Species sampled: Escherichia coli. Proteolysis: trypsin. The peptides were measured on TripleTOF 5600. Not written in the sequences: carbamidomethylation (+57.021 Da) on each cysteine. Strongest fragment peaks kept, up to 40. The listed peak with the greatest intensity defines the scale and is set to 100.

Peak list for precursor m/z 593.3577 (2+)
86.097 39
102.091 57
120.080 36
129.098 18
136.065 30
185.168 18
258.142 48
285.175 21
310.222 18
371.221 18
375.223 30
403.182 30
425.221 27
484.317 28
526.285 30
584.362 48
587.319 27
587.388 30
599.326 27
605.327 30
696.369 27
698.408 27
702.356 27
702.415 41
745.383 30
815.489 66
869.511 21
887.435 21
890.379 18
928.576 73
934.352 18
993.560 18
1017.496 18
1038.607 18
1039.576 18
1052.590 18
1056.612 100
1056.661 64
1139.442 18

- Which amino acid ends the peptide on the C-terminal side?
  Lysine, written K.

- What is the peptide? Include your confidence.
  [Dimethyl]-TQLIDVIAEK[Dimethyl]
Estimated confidence: fairly confident
Also possible: n/a

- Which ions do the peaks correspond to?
  86.10  L/I immonium
102.09  a1
258.14  b2
375.22  y3
484.32  b4
584.36  p-H2O 2+
698.41  b6
702.42  y6
815.49  y7
928.58  y8
993.56  b9-H2O
1038.61  y9-H2O
1056.61  y9

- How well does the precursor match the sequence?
  Expected m/z 593.3581; deviation -0.7 ppm.

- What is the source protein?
  DNA-binding protein HU-alpha (hupA, P0ACF2), residues 4 to 13.

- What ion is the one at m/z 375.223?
  Peak at m/z 375.223, assigned y3: the last 3 residues (AEK), charge 1+.

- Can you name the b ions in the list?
  b2, b4 and b6.